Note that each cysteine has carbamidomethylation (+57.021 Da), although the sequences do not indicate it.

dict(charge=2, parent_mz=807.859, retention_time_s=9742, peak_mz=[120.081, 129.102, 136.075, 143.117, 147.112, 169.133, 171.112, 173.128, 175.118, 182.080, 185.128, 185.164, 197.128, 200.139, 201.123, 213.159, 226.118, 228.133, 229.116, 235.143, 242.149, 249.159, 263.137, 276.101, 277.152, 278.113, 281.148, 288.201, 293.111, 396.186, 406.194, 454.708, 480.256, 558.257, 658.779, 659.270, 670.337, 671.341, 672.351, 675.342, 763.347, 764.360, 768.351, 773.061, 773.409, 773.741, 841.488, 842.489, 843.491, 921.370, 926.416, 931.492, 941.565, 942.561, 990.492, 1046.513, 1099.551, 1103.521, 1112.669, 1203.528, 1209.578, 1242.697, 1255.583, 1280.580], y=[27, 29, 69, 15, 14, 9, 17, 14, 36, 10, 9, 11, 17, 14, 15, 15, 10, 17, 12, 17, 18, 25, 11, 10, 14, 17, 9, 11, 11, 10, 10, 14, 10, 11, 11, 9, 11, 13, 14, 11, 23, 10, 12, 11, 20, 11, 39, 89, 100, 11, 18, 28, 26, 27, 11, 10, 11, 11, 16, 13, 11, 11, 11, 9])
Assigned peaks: {"y1": 182.08, "y2": 281.15, "b2": 228.13, "b7": 768.35, "b9": 926.42, "b11": 1203.53, "y2-H2O": 263.14, "b4-H2O": 396.19, "a2": 200.14, "immonium Y": 136.08}
Putative peptide: QVADPQESAYNMVY (80%)
Neutral mass: 1613.703 Da

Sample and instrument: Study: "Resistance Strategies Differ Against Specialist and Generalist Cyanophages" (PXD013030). Protease used: trypsin. The measurements used Q Exactive as the mass spectrometer and HCD for fragmentation.